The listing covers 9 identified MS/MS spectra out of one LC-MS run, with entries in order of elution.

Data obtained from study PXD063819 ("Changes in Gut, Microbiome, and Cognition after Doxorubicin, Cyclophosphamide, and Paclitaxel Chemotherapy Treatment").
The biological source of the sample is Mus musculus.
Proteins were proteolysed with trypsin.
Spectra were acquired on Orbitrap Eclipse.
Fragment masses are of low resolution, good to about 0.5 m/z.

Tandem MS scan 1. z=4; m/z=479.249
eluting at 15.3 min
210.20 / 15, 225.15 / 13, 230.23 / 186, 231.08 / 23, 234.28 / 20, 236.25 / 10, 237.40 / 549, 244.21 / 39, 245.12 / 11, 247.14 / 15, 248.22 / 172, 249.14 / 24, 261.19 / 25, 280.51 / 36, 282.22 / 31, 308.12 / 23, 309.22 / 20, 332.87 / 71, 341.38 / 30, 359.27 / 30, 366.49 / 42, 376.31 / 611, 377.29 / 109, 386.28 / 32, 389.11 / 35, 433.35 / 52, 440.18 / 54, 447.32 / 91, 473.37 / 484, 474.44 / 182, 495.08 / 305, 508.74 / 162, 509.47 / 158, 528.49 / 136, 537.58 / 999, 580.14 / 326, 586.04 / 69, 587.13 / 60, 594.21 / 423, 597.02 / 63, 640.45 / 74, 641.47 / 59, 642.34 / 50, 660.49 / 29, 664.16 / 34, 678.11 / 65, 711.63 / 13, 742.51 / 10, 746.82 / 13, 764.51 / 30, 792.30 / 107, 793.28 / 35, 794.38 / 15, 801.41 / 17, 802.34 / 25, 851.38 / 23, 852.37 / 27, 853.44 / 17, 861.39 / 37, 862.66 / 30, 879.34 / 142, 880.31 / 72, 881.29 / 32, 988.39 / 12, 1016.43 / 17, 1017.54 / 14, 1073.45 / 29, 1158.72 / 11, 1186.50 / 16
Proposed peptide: (tmt)-C(cam)NC(cam)QSHGIPASPK(tmt) [0.99]
Neutral mass: 1912.967 Da
Labelled peaks:
y1 376.31
y2 473.37
y2^2 237.40
b3 664.16
b4 792.30
b5 879.34
b6 1016.43
b6^2 508.74
b7 1073.45
b7^2 537.58
b8 1186.50
b8^2 594.21
b10^2 678.11
y1-NH3 359.27
b5-H2O 861.39
b7-H2O^2 528.49
y1 M+1 377.29
y2 M+1 474.44
b4 M+1 793.28
b5 M+1 880.31
b6 M+1 1017.54

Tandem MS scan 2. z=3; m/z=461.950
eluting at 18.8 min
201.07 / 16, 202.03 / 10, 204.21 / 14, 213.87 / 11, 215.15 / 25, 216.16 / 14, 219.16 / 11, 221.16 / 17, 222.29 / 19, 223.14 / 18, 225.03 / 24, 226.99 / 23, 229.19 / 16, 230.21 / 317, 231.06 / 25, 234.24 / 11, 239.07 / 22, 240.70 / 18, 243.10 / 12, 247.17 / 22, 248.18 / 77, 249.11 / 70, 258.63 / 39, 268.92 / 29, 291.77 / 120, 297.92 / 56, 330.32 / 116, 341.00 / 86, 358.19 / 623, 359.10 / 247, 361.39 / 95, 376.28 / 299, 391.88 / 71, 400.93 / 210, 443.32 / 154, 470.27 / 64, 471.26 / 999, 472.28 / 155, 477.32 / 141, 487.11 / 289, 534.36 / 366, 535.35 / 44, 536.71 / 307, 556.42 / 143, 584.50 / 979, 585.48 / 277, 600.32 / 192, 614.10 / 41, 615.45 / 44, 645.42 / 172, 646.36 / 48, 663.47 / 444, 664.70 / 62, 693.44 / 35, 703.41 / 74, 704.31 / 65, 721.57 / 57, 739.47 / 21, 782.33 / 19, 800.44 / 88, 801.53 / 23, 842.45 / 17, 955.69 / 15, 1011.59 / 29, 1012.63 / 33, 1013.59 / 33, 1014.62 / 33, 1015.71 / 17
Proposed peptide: (tmt)-QLLHSEAK(tmt) [0.98]
Neutral mass: 1382.828 Da
Labelled peaks:
y1 376.28
y4 663.47
y5 800.44
y5^2 400.93
b1 358.19
b2 471.26
b3 584.50
b4 721.57
b4^2 361.39
y4-H2O 645.42
b4-H2O 703.41
a1 330.32
a2 443.32
a3 556.42
b2 M+1 472.28
b3 M+1 585.48
y5 M+1 801.53

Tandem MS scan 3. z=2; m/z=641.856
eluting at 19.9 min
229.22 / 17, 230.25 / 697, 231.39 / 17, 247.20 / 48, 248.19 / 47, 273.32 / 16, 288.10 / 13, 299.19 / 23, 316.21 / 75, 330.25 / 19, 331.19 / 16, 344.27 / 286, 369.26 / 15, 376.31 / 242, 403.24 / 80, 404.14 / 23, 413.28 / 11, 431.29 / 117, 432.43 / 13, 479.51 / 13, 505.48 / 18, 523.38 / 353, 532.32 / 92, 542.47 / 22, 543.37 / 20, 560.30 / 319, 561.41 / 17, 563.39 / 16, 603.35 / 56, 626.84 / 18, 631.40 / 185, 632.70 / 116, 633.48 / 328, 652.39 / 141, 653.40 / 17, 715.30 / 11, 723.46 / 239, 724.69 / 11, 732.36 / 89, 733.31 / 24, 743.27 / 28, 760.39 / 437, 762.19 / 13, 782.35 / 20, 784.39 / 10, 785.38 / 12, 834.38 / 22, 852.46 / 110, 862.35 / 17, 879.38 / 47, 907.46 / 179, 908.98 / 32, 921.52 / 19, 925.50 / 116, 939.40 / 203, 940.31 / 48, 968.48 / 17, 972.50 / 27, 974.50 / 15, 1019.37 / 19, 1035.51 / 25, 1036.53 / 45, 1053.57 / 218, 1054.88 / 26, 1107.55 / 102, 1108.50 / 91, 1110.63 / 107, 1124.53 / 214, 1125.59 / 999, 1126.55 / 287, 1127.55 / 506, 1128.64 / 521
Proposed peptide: (tmt)-NSEAEFK(tmt) [0.99]
Neutral mass: 1281.697 Da
Labelled peaks:
y1 376.31
y2 523.38
y3 652.39
y4 723.46
y5 852.46
y6 939.40
b1 344.27
b2 431.29
b3 560.30
b4 631.40
b5 760.39
b6 907.46
b5-NH3 743.27
a1 316.21
a2 403.24
a3 532.32
a4 603.35
a5 732.36
a6 879.38
prec-H2O^2 632.70
b2 M+1 432.43
b3 M+1 561.41
y3 M+1 653.40
y6 M+1 940.31

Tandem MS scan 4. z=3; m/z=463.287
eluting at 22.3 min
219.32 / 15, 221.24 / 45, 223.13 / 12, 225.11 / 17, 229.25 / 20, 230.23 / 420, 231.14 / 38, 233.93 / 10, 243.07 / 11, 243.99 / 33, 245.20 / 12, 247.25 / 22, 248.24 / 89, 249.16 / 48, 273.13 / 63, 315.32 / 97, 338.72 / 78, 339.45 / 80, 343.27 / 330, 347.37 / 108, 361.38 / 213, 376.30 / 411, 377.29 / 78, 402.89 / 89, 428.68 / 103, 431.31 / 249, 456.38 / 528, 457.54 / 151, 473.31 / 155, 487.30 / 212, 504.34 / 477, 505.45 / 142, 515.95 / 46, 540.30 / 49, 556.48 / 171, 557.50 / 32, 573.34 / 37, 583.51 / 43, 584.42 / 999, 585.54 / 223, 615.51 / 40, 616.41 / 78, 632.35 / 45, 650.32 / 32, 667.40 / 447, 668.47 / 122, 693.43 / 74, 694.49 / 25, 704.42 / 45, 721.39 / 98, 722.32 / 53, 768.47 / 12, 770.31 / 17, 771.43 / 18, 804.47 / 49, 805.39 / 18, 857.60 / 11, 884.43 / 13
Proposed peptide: (tmt)-LLQHYQK(tmt) [0.99]
Neutral mass: 1386.839 Da
Labelled peaks:
y1 376.30
y2 504.34
y3 667.40
y4 804.47
y4^2 402.89
b1 343.27
b2 456.38
b3 584.42
b4 721.39
b4^2 361.38
y2-NH3 487.30
b4-NH3 704.42
a1 315.32
a3 556.48
y1 M+1 377.29
b2 M+1 457.54
y2 M+1 505.45
b3 M+1 585.54
y3 M+1 668.47
b4 M+1 722.32
y4 M+1 805.39

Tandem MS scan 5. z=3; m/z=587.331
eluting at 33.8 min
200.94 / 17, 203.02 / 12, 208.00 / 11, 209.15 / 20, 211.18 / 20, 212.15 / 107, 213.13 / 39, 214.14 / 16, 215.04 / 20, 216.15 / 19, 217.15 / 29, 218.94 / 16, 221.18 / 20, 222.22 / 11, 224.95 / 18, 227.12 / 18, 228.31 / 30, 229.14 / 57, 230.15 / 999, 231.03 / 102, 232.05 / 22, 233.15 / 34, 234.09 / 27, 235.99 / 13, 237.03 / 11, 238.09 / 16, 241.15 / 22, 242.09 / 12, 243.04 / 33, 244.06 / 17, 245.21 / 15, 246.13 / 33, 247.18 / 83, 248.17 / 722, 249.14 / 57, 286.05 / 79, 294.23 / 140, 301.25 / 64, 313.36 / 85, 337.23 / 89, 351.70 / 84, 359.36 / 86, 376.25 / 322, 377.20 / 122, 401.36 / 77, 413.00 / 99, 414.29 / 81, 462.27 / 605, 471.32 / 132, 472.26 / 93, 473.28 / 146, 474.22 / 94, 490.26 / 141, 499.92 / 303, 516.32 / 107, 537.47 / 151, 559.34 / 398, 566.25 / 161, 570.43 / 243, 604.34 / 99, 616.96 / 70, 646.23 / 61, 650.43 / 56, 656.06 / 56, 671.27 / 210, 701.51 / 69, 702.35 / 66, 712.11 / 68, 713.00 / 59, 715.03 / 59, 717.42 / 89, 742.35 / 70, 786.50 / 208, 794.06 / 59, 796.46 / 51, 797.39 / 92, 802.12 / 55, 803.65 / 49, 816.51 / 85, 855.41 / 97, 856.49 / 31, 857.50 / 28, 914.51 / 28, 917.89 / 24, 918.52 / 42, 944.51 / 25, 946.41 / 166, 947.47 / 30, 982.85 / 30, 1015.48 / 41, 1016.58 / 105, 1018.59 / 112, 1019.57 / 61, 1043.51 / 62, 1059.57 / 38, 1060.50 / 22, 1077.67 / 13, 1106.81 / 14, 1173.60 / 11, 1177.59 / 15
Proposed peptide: (tmt)-ALGVTDC(cam)LNPNK(tmt) [0.99]
Neutral mass: 1758.971 Da
Labelled peaks:
y1 376.25
y2 490.26
y3^2 294.23
y4 701.51
b1 301.25
b2 414.29
b3 471.32
b4 570.43
b5 671.27
b6 786.50
b7 946.41
b8 1059.57
y2-NH3 473.28
y5-H2O 796.46
y5-NH3 797.39
b7 M+1 947.47
b8 M+1 1060.50

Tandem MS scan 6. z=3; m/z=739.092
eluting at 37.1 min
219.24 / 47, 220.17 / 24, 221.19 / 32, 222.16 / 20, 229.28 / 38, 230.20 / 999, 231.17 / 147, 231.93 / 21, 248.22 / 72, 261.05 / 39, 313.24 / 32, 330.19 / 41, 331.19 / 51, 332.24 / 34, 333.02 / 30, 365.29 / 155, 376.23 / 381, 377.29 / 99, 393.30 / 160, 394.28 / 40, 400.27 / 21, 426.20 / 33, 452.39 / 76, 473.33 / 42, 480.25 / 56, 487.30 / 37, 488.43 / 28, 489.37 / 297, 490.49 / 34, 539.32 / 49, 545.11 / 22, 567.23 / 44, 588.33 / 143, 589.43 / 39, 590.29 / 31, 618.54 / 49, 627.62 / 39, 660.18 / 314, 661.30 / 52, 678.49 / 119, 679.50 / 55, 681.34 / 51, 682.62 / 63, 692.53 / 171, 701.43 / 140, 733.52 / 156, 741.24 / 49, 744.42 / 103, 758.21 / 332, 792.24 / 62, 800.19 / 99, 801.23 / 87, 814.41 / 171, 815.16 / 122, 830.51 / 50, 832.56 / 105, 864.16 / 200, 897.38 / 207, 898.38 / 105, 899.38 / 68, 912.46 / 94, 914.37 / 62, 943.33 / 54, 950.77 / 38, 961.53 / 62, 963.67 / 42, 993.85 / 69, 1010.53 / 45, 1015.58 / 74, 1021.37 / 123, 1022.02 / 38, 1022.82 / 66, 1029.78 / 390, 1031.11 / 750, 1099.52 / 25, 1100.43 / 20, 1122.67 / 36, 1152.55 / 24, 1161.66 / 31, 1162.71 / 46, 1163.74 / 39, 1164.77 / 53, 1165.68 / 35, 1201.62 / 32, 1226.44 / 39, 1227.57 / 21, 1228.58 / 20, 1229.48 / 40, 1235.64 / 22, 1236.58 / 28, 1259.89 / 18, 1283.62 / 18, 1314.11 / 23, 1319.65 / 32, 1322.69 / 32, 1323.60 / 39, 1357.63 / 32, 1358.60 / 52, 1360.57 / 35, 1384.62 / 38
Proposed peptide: (tmt)-YSSNTDK(tmt)EMLVLK(tmt) [0.99]
Neutral mass: 2214.254 Da
Labelled peaks:
y1 376.23
y2 489.37
y3 588.33
y4 701.43
y5 832.56
y6 961.53
y7^2 660.18
y12^2 912.46
b1 393.30
b2 480.25
b3 567.23
b4 681.34
b6 897.38
b8^2 692.53
b9^2 758.21
b10^2 814.41
b11^2 864.16
a1 365.29
a3 539.32
y1 M+1 377.29
b1 M+1 394.28
y2 M+1 490.49
y3 M+1 589.43
b6 M+1 898.38

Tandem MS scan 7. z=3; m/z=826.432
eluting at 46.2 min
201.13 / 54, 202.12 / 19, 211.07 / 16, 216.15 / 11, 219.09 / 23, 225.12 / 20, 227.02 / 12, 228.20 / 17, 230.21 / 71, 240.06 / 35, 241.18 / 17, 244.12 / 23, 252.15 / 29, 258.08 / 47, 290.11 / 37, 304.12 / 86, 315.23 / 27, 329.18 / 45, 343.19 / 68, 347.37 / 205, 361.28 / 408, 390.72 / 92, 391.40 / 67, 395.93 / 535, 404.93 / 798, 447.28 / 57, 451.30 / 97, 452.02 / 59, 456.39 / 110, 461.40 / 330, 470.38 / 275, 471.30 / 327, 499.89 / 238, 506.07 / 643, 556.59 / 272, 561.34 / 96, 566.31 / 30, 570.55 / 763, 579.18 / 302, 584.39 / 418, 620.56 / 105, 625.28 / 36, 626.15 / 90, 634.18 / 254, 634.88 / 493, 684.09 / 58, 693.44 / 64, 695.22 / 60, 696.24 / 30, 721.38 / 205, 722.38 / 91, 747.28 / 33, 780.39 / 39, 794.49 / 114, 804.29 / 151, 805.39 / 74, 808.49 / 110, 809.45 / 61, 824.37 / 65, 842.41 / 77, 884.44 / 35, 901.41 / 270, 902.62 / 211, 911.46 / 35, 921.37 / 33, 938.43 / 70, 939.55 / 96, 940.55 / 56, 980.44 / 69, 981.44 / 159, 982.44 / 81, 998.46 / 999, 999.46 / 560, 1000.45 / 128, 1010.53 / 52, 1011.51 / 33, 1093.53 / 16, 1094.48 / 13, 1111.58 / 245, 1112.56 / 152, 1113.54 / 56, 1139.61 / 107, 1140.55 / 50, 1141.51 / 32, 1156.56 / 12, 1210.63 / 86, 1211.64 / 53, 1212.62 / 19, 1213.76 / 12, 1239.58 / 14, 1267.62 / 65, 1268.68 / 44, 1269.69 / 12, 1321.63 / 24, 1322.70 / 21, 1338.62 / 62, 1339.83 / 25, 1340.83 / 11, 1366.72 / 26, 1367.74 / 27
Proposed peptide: (tmt)-LQIHSMAEQVLPPGWQEER [0.99]
Neutral mass: 2476.274 Da
Labelled peaks:
y2 304.12
y4 561.34
y5 747.28
y6 804.29
y7 901.41
y7^2 451.30
y8 998.46
y8^2 499.89
y9 1111.58
y9^2 556.59
y10 1210.63
y11 1338.62
b1 343.19
b2 471.30
b3 584.39
b4 721.38
b4^2 361.28
b5 808.49
b5^2 404.93
b6 939.55
b6^2 470.38
b7 1010.53
b7^2 506.07
b8 1139.61
b8^2 570.55
b9 1267.62
b9^2 634.18
b10 1366.72
b10^2 684.09
y7-NH3 884.44
y8-H2O 980.44
y8-NH3 981.44
y11-NH3 1321.63
b3-H2O 566.31
a1 315.23
a4 693.44
b4 M+1 722.38
y6 M+1 805.39
b5 M+1 809.45
b6 M+1 940.55
y8-NH3 M+1 982.44
y8 M+1 999.46
b7 M+1 1011.51
y9 M+1 1112.56
b8 M+1 1140.55
y10 M+1 1211.64
b9 M+1 1268.68
y11-NH3 M+1 1322.70
b10 M+1 1367.74

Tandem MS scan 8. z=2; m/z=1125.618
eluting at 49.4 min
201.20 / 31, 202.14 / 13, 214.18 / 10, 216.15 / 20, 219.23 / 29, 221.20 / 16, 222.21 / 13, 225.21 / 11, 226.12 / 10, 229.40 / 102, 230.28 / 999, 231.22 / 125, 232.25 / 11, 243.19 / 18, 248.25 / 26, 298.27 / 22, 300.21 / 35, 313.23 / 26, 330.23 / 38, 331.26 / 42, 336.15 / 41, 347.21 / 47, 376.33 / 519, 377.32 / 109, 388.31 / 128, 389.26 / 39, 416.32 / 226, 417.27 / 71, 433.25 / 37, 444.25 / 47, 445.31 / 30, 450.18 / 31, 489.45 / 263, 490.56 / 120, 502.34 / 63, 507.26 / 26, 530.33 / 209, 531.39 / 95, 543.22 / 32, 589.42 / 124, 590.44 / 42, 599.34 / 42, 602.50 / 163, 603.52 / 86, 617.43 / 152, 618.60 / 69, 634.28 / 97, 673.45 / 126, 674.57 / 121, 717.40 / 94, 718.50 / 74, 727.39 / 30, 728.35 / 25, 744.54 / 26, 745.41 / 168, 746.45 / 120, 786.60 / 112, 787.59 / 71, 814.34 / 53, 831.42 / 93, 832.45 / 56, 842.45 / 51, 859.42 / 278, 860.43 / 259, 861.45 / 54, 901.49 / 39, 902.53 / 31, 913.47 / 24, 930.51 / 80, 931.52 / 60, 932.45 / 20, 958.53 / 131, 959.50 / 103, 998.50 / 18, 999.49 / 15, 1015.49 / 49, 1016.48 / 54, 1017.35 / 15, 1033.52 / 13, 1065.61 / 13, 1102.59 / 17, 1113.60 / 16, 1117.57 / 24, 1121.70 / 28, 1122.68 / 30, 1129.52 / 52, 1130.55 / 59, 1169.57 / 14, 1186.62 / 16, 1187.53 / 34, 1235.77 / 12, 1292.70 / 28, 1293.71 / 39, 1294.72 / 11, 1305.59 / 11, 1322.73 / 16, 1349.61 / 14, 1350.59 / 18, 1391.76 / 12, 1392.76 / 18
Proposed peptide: (tmt)-WNSQNVGNGYDIALIK(tmt) [0.99]
Neutral mass: 2249.221 Da
Labelled peaks:
y1 376.33
y2 489.45
y3 602.50
y4 673.45
y5 786.60
y6 901.49
y8 1121.70
y10 1292.70
b1 416.32
b2 530.33
b3 617.43
b4 745.41
b5 859.42
b6 958.53
b7 1015.49
b8 1129.52
b9 1186.62
b3-H2O 599.34
b4-H2O 727.39
b5-NH3 842.45
b7-NH3 998.50
a1 388.31
a2 502.34
a3 589.42
a4 717.40
a5 831.42
a6 930.51
y1 M+1 377.32
b1 M+1 417.27
b2 M+1 531.39
y3 M+1 603.52
b3 M+1 618.60
y5 M+1 787.59
b6 M+1 959.50

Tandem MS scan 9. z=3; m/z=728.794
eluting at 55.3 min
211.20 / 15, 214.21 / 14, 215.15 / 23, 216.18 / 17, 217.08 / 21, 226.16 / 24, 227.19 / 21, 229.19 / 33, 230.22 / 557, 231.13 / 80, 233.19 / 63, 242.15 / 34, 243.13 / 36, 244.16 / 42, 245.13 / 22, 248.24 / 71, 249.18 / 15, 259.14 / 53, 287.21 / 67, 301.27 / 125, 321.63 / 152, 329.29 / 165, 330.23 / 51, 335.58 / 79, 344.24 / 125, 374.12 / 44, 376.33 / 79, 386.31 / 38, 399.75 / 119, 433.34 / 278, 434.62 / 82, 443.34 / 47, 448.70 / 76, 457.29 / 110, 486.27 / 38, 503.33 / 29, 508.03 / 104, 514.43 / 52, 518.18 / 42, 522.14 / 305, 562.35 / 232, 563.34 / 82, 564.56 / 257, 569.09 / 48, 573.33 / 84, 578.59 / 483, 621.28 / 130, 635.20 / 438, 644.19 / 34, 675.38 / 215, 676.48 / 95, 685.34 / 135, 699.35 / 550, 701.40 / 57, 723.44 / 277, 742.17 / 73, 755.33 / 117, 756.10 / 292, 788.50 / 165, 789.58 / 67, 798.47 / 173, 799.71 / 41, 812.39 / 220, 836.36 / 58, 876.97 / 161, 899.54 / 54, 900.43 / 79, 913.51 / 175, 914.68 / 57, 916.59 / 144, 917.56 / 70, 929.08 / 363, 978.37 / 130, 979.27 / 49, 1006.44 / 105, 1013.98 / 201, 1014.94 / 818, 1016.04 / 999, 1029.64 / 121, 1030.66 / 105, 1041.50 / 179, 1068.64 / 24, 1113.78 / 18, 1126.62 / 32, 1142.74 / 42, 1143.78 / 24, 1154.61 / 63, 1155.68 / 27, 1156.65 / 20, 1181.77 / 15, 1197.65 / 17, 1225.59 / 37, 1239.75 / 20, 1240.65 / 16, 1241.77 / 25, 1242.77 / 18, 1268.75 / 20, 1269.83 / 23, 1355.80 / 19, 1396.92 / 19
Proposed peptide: (tmt)-VGGAGNK(tmt)IIQLIEGK(tmt) [0.99]
Neutral mass: 2183.360 Da
Labelled peaks:
y1 376.33
y2 433.34
y3 562.35
y4 675.38
y5 788.50
y6 916.59
y7 1029.64
y8 1142.74
b1 329.29
b2 386.31
b3 443.34
b4 514.43
b6 685.34
b7^2 522.14
b8^2 578.59
b9 1268.75
b9^2 635.20
b10 1396.92
b10^2 699.35
b11^2 755.33
b12^2 812.39
b13^2 876.97
y6-NH3 899.54
a1 301.27
y3 M+1 563.34
y4 M+1 676.48
y5 M+1 789.58
y6 M+1 917.56
y8 M+1 1143.78